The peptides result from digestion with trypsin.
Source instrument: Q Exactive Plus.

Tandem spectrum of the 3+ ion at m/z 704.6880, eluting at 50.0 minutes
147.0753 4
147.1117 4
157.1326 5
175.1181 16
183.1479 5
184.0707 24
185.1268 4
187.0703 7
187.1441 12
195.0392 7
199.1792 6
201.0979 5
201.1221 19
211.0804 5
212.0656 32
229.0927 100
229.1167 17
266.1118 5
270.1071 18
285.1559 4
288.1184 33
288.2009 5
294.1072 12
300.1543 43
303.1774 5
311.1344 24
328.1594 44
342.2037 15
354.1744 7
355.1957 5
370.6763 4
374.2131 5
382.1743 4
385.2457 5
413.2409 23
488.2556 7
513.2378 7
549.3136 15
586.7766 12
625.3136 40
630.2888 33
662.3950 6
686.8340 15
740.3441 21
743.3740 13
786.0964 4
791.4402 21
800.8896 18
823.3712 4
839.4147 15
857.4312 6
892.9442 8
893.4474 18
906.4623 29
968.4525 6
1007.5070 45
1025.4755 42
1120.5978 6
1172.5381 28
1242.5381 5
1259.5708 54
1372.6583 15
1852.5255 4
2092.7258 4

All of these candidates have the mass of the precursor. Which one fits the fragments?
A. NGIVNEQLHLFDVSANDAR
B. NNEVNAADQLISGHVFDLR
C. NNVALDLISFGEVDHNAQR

C: NNVALDLISFGEVDHNAQR. Counting the matched b and y ions gives 3 for A, 3 for B and 23 for C.

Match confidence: 99%
Fragment ions: 157.13 internal-AL-28; 175.12 y1; 185.13 internal-AL; 187.07 internal-GE; 201.10 a2; 201.12 internal-IS; 211.08 b2-18; 212.07 b2-17; 229.09 b2; 229.12 internal-LD; 285.16 internal-NVA; 300.15 internal-ALD; 303.18 y2; 311.13 b3-17; 328.16 b3; 342.20 internal-LDL; 370.68 y6^2; 374.21 y3; 382.17 b4-17; 413.24 internal-ALDL; 488.26 y4; 513.24 y9^2; 586.78 y10^2; 625.31 y5; 630.29 y11^2; 686.83 y12^2; 740.34 y6; 743.37 y13^2; 800.89 y14^2; 839.41 y7; 857.43 y15^2; 892.94 y16^2; 968.45 y8; 1025.48 y9; 1172.54 y10; 1242.54 y11-17; 1259.57 y11; 1372.66 y12